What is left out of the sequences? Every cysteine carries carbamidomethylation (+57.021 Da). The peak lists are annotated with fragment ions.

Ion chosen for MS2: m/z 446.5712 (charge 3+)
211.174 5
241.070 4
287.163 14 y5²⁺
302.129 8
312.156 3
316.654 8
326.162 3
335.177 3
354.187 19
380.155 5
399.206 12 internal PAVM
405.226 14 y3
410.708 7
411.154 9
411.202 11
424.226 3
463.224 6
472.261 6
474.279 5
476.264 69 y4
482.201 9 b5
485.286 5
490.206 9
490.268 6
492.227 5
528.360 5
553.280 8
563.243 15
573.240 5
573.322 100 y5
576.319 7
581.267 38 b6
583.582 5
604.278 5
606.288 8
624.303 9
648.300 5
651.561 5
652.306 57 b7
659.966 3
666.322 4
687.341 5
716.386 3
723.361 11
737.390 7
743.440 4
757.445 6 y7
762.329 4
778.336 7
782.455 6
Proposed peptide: AEHGSVALPAVMR
Posterior probability: 99%
PTMs: none
Formula: C57H96N18O17S
Calculated mass: 1336.6922 Da
Precursor mass error: -0.3 ppm
From protein: Talin-2 (TLN2, Q9Y4G6)
Location: 445-457
Species: Homo sapiens
Order taken from the database: A1-S5, V11-R13

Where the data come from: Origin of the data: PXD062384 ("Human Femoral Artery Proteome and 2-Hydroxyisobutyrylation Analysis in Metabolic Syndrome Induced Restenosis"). The sample comes from Homo sapiens. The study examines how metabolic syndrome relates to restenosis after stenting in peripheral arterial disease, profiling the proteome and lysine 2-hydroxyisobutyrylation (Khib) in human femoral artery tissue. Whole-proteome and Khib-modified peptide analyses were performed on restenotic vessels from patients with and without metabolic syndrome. Peptides were produced with trypsin as the protease. Instrument | timsTOF Pro. Note that fragments of known charge are reported as if singly charged.